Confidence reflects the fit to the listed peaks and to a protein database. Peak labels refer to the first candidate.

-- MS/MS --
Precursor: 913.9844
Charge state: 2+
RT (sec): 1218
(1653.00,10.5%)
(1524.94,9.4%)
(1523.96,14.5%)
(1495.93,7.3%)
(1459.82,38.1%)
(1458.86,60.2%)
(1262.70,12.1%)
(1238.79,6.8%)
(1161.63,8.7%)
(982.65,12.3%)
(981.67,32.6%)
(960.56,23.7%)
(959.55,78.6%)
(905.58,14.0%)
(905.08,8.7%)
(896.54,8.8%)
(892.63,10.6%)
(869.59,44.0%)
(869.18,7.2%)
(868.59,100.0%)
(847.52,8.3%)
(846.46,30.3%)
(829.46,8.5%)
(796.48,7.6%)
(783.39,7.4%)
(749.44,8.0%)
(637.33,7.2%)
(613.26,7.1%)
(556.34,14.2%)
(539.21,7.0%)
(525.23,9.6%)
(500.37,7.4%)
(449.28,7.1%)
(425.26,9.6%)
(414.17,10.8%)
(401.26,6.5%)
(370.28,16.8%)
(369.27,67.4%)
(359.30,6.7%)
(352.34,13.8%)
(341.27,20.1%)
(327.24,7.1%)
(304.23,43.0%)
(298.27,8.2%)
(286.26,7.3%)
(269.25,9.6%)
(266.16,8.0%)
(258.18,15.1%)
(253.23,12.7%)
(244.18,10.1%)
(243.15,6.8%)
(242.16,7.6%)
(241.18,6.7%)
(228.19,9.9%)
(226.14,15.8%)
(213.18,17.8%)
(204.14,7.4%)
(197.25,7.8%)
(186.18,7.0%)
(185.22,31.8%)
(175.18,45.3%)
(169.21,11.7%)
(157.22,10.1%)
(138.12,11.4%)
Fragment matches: 175.18: y1; 304.23: y2; 749.44: y6; 846.46: y7; 959.55: y8; 1161.63: y10; 1262.70: y11; 1458.86: y13; 213.18: b2; 369.27: b3; 868.59: b8; 981.67: b9; 1523.96: b14; 1653.00: b15; 157.22: y1-H2O; 286.26: y2-H2O; 829.46: y7-NH3; 352.34: b3-NH3; 449.28: b4-NH3; 185.22: a2; 341.27: a3; 1238.79: a12; 1495.93: a14; 905.08: precursor-H2O++; 370.28: b3 13C; 847.52: y7 13C; 960.56: y8 13C; 982.65: b9 13C; 1459.82: y13 13C; 1524.94: b14 13C
Best hit: VLRPVTSDIPSTQEER
Confidence: 99%
PTMs: none; Elemental formula: C77H131N23O28; Calculated monoisotopic mass: 1825.9534 Da; Precursor mass error: +0.5 ppm; Matched intensity: 69%; Bonds covered: 9 of 15; Protein's organism: Apis mellifera

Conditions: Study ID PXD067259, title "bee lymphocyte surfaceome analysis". Taxon: Apis mellifera. Sample details: material: hemocytes; extract: cell-surface tryptic shaving peptides. The protein sample was treated with trypsin for digestion. Fragmentation: HCD; instrument: Orbitrap Exploris 240. Fragments were measured at unit resolution, so match them within 0.5 m/z.